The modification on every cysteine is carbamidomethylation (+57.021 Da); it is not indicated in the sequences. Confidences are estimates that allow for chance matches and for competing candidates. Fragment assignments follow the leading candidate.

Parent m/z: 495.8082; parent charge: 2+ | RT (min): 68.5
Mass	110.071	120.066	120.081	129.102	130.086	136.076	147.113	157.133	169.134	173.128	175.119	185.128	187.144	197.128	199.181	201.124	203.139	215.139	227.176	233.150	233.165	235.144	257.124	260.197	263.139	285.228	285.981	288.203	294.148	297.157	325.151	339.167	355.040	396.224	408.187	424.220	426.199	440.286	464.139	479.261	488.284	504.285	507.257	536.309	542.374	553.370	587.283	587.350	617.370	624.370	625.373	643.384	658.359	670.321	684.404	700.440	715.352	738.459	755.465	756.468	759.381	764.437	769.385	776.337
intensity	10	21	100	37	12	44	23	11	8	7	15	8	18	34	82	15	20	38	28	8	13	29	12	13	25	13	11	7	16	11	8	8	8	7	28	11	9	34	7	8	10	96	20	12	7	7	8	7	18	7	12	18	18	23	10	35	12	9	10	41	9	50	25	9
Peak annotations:
y1 +K	147.113
y2 +M(ox)	294.148
y4 +PL	504.285
y5 +L	617.370
y6 +F	764.437
b2 +LI	227.176
y1-H2O	129.102
y1-NH3	130.086
y4-CH4SO	440.286
y5-CH4SO	553.370
y6-CH4SO	700.440
a2	199.181
Imm-F	120.081
Match: LIFLPLM(ox)K, probability 98%
Precursor error: +3.5 ppm
Cleavages seen: 5 of 7
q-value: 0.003
Precursor neutral mass: 989.602 Da
Order not shown by the fragments: P5-L6

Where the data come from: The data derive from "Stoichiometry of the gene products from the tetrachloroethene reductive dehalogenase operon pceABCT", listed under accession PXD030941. Proteolysis was carried out with trypsin. Spectrometer: Orbitrap Exploris 480.